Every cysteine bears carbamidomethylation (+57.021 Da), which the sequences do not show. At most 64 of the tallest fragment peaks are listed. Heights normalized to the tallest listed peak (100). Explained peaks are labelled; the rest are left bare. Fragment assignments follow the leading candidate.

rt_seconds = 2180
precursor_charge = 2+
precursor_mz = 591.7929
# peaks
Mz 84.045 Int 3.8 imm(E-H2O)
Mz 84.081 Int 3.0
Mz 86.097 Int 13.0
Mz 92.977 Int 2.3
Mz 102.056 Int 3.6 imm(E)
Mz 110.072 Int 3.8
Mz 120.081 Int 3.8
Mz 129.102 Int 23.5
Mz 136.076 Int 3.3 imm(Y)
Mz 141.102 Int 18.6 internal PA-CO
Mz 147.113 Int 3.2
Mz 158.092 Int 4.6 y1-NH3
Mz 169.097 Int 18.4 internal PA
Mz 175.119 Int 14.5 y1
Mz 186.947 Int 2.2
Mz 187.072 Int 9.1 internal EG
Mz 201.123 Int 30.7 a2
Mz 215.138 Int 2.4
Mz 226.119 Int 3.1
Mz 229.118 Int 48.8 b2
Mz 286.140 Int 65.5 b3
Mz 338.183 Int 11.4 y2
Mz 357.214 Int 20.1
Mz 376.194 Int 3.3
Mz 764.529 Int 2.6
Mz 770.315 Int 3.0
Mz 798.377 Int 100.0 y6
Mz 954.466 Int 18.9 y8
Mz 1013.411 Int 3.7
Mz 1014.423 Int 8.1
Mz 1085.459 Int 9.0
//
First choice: VEGVPAYEYR
How sure: near certain
Calculated mass: 1181.5717 Da
Mass error: -0.4 ppm
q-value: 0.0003

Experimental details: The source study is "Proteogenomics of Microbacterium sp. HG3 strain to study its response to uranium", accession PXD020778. Species of origin: Microbacterium sp. Experimental condition: strain: HG3. Digested with trypsin. What were the spectra measured on? Q Exactive HF.